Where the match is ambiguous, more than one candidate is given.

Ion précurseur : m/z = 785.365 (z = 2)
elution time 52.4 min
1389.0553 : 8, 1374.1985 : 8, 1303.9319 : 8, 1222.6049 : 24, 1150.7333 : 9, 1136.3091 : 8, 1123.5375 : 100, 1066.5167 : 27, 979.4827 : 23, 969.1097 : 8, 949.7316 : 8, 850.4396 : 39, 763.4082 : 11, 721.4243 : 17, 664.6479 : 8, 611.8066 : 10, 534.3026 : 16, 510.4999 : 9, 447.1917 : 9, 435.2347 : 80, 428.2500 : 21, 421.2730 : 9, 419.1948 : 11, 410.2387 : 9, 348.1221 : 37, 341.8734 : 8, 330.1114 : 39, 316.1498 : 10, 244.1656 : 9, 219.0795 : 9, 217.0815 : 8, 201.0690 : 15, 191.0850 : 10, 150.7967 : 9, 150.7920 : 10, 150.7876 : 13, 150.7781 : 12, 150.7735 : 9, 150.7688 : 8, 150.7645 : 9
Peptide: MSEVGSESTQVPYR [almost certain]
Modifications: none | Explained intensity: 69% | Cleavages seen: 9 of 13 | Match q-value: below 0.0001 | Precursor neutral mass: 1568.715 Da
Peak assignments:
a2 191.09
b2-18 201.07
internal-SE 217.08
b2 219.08
internal-SEV 316.15
b3-18 330.11
b3 348.12
a4 419.19
y3 435.23
b4 447.19
y4 534.30
y11^2 611.81
y6 763.41
y7 850.44
y8 979.48
y9 1066.52
y10 1123.54
y11 1222.60

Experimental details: The analysed material came from Chlamydomonas reinhardtii. Sample details: material: soluble secretome of mating gametes; extract: SDS-PAGE gel slice, tryptic digest. Proteolysis was carried out with trypsin. MS/MS acquired on Orbitrap Fusion.